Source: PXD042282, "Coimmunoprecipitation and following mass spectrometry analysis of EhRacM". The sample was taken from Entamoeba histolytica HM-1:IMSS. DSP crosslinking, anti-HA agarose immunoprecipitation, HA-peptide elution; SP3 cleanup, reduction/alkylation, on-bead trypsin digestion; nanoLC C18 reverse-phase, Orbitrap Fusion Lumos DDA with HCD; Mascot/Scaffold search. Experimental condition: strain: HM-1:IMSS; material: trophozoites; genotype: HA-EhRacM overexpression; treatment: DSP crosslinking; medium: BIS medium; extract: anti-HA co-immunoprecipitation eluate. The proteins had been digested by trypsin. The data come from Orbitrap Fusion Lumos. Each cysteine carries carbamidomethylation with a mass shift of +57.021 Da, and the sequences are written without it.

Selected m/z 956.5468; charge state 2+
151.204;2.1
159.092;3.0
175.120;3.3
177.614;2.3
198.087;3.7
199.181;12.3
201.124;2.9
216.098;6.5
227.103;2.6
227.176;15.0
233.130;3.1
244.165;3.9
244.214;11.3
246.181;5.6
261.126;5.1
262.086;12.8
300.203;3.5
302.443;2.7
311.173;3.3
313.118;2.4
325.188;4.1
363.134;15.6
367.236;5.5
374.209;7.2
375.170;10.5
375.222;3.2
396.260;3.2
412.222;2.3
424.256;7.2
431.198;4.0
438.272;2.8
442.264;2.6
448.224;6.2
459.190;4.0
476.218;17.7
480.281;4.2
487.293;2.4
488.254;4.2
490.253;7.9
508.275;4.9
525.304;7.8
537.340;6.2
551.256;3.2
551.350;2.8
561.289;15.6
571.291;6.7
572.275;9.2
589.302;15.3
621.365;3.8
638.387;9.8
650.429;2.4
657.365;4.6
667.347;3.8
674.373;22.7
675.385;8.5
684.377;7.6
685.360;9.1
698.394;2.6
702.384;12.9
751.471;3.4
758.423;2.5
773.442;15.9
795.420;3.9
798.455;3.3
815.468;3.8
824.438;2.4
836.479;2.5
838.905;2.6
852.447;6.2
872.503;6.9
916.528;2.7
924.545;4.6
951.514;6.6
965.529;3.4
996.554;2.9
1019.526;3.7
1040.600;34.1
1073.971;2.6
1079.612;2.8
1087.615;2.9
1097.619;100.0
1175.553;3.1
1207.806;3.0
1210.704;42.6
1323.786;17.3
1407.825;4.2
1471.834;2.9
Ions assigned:
246.181 y2 +VK
375.222 y3 +E
490.253 y4 +D
561.289 y5 +A
674.373 y6 +L
773.442 y7 +V
1097.619 y11
1210.704 y12 +I
1323.786 y13 +L
227.176 b2 +LL
442.264 b4 +TN
589.302 b5 +M[Oxidation]
702.384 b6 +L
815.468 b7 +I
1079.612 y11-H2O
424.256 b4-H2O
525.304 b5-CH4SO
571.291 b5-H2O
572.275 b5-NH3
638.387 b6-CH4SO
684.377 b6-H2O
685.360 b6-NH3
751.471 b7-CH4SO
199.181 a2
924.545 precursor-CH4SO++
198.087 internal TN-H2O
216.098 internal TN
233.130 internal M[Oxidation]L-CO
261.126 internal M[Oxidation]L
262.086 internal NM[Oxidation]
325.188 internal GPAV
363.134 internal TNM[Oxidation]
367.236 internal PAVV
374.209 internal M[Oxidation]LI
375.170 internal NM[Oxidation]L
476.218 internal LTNM[Oxidation]
488.254 internal NM[Oxidation]LI
Rank 1: LLTNM[Oxidation]LIGPAVVLADEVK
ID confidence: confident, 99%
Matched intensity: 68%
Bonds covered: 11 of 17
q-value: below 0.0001
Protein: Arp2/3 complex 34 kDa subunit (EHI_091250, C4M782)
Position in protein: 114-131
Taxon: Entamoeba histolytica
Measured neutral mass: 1911.079 Da
Residues whose order the peaks leave open: T3-N4, G8-V11, V17-K18